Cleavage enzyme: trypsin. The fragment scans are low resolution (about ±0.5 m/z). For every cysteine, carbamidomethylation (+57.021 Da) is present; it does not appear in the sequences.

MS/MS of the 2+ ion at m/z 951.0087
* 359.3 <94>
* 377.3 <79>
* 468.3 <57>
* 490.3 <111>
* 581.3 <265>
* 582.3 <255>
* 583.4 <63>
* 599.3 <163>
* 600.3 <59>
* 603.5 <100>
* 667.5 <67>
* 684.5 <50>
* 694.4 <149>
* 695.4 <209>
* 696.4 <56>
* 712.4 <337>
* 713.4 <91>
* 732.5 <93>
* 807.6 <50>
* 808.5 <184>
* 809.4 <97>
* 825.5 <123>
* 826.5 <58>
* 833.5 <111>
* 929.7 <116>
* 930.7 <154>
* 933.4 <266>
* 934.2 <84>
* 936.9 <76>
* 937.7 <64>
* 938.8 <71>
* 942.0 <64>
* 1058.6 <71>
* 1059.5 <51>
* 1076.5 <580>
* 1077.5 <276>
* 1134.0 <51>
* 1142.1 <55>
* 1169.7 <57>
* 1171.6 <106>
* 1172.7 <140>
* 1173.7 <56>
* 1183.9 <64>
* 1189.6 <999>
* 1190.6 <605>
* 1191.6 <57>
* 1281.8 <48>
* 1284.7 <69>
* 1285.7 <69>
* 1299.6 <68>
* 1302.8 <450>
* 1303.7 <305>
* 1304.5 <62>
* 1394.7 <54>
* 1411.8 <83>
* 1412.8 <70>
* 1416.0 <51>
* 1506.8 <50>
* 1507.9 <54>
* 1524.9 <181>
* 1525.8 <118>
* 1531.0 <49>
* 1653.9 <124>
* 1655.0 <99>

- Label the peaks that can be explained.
  377.3 y3, 490.3 y4, 603.5 y5, 732.5 y6, 833.5 y7, 1076.5 y9, 1189.6 y10, 1302.8 y11, 1416.0 y12, 599.3 b5, 712.4 b6, 825.5 b7, 1169.7 b10, 1411.8 b12, 1524.9 b13, 1653.9 b14, 1058.6 y9-H2O, 1171.6 y10-H2O, 1172.7 y10-NH3, 1284.7 y11-H2O, 468.3 b4-H2O, 581.3 b5-H2O, 694.4 b6-H2O, 695.4 b6-NH3, 807.6 b7-H2O, 808.5 b7-NH3, 937.7 b8-NH3, 1281.8 b11-NH3, 1394.7 b12-NH3, 1506.8 b13-H2O, 1507.9 b13-NH3, 684.5 a6, 942.0 p-H2O(2+), 600.3 b5 iso1, 696.4 b6-NH3 iso1, 713.4 b6 iso1, 809.4 b7-NH3 iso1, 826.5 b7 iso1, 1077.5 y9 iso1, 1173.7 y10-NH3 iso1, 1190.6 y10 iso1, 1303.7 y11 iso1, 1412.8 b12 iso1, 1525.8 b13 iso1, 1655.0 b14 iso1

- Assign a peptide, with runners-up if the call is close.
  ELENLILENTELLETK (0.99)

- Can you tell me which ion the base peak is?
  At m/z 1189.6: y10, corresponding to the last 10 residues (LENTELLETK), charge 1+.